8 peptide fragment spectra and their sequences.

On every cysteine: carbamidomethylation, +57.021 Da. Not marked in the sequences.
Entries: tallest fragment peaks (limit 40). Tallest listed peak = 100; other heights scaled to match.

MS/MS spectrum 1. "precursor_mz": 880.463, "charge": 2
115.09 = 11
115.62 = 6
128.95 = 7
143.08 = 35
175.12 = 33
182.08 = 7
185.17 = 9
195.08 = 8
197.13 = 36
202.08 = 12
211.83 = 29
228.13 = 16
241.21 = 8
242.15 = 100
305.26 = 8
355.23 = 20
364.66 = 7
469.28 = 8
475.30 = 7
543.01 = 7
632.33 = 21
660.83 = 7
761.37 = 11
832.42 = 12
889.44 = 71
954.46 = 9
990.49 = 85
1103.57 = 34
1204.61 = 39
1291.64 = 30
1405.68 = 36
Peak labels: y(1) at 175.12, y(6) at 632.33, y(7) at 761.37, y(8) at 832.42, y(9) at 889.44, y(10) at 990.49, y(11) at 1103.57, y(12) at 1204.61, y(13) at 1291.64, y(14) at 1405.68, b(2) at 143.08, b(3) at 242.15, b(4) at 355.23, b(5) at 469.28, a(2) at 115.09, internal-NS at 202.08, internal-LN at 228.13
Potential peptides:
#1 AAVLNSTLTGAEASAVER (prob. 0.99)

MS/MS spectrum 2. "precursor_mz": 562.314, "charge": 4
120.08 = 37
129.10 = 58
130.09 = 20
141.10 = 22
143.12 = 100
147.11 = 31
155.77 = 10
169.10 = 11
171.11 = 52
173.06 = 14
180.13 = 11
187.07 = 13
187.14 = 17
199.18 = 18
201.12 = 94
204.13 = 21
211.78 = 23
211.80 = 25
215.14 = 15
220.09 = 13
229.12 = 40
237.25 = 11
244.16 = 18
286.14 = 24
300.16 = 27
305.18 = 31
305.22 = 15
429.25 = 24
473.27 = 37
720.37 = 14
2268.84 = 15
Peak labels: y(1) at 147.11, y(2) at 204.13, y(3) at 305.18, y(5) at 473.27, b(2) at 171.11, b(3) at 286.14, y(1)-H2O at 129.10, y(1)-NH3 at 130.09, a(2) at 143.12, internal-ADL at 300.16
Potential peptides:
#1 VADLLAGLGHDRPVVM[+15.9949]LPATGK (prob. 0.90)

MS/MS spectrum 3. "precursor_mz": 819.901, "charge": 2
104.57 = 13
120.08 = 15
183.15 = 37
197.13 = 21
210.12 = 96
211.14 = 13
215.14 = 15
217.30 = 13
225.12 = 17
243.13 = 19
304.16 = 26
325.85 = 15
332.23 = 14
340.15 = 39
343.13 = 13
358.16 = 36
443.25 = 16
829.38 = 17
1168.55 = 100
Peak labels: y(2) at 304.16, y(7) at 829.38, y(10) at 1168.55, b(2) at 243.13, b(3) at 358.16, b(2)-H2O at 225.12, b(3)-H2O at 340.15, a(2) at 215.14, internal-IP-CO at 183.15, internal-IP at 211.14
Potential peptides:
#1 ELDIPIEGPQQDER (prob. 0.90)

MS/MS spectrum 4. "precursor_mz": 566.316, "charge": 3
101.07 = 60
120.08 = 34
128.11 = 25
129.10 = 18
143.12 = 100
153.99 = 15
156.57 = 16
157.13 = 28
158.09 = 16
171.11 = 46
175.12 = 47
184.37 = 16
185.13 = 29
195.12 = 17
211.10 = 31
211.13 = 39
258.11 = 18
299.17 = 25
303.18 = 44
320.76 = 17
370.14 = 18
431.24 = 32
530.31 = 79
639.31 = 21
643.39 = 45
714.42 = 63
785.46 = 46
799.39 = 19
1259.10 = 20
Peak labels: y(1) at 175.12, y(3) at 303.18, y(4) at 431.24, y(5) at 530.31, y(6) at 643.39, y(7) at 714.42, y(8) at 785.46, b(2) at 171.11, b(3) at 299.17, b(9) at 799.39, y(1)-NH3 at 158.09, b(7)-H2O at 639.31, a(2) at 143.12, internal-AL-CO at 157.13, internal-AL at 185.13, internal-QE at 258.11, immonium Q at 101.07
Potential peptides:
#1 AVQEGATAALAAIVQGAR (prob. 0.99)

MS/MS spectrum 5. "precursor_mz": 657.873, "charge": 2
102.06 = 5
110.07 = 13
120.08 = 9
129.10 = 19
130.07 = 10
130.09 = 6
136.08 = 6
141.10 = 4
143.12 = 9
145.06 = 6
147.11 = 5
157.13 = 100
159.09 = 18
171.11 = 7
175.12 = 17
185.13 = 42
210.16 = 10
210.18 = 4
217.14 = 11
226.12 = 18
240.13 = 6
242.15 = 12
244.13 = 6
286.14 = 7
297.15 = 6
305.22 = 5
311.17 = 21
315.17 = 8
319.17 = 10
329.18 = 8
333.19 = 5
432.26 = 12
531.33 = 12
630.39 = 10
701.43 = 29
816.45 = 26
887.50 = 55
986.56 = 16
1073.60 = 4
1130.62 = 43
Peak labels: y(1) at 175.12, y(3) at 319.17, y(4) at 432.26, y(5) at 531.33, y(6) at 630.39, y(7) at 701.43, y(8) at 816.45, y(9) at 887.50, y(10) at 986.56, y(11) at 1073.60, y(12) at 1130.62, b(2) at 185.13, b(3) at 242.15, b(4) at 329.18, b(4)-H2O at 311.17, a(2) at 157.13, internal-IG-CO at 143.12, internal-GS at 145.06, internal-IG at 171.11, internal-GSV-H2O at 226.12, internal-GSV at 244.13, internal-VAD at 286.14, internal-GSVA at 315.17
Potential peptides:
#1 AIGSVADAVVIGSR (prob. 0.99)

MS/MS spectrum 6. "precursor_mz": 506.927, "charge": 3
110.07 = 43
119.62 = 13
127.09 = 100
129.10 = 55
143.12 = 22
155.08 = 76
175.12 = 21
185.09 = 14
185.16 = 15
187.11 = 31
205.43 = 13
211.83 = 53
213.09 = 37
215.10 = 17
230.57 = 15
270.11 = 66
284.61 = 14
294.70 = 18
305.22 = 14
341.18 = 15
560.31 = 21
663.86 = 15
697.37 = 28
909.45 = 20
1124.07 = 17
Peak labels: y(1) at 175.12, y(5) at 560.31, y(6) at 697.37, y(8) at 909.45, b(2) at 155.08, b(3) at 270.11, a(2) at 127.09, internal-PD-CO at 185.09, internal-DV-CO at 187.11, internal-PD at 213.09, internal-DV at 215.10, immonium H at 110.07
Potential peptides:
#1 GPDVAGLPDHGQLSR (prob. 0.90)

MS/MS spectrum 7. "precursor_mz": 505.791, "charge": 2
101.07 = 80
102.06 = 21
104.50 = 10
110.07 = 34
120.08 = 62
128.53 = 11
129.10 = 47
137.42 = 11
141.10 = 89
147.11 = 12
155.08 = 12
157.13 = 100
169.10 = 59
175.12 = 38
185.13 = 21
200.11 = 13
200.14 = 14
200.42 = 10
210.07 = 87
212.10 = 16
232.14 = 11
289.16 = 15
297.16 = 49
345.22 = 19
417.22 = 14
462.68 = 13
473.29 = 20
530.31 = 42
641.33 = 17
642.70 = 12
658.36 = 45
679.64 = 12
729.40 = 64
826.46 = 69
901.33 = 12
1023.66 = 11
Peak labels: y(1) at 175.12, y(2) at 289.16, y(3) at 417.22, y(4) at 530.31, y(5) at 658.36, y(6) at 729.40, y(7) at 826.46, b(2) at 185.13, y(5)-NH3 at 641.33, a(2) at 157.13, internal-PAQ at 297.16, immonium Q at 101.07
Potential peptides:
#1 ALPAQLQNR (prob. 0.99)

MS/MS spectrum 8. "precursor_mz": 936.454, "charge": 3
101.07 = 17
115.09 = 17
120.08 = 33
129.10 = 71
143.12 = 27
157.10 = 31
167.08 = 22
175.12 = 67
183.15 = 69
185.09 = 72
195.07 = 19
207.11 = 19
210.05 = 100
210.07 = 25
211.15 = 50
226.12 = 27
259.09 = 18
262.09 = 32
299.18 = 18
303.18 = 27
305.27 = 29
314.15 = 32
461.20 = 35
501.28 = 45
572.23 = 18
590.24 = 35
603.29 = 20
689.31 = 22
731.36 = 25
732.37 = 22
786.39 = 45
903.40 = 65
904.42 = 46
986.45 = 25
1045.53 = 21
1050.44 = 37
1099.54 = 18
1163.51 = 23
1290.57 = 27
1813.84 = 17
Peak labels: y(1) at 175.12, y(2) at 303.18, y(4) at 603.29, y(5) at 731.36, y(7) at 903.40, y(8) at 1050.44, y(9) at 1163.51, b(2) at 211.15, y(21)-NH3(2+) at 1290.57, a(2) at 183.15, internal-PSFE at 461.20, internal-PSFEE at 590.24, internal-PSFEEV at 689.31, immonium Q at 101.07, immonium F at 120.08
Potential peptides:
#1 IPSFEEVKPQLTQM[+15.9949]LM[+15.9949]GDQNWQR (prob. 0.90)

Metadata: The specimen is from Cupriavidus necator H16. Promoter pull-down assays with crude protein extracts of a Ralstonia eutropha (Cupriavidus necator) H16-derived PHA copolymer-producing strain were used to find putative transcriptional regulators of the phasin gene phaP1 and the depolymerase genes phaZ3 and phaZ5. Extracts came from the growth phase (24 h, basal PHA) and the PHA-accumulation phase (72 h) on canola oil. Protease: trypsin. Instrument for these spectra: Q Exactive HF. Processing: isotope clusters collapsed and converted to charge 1; other peaks left as measured.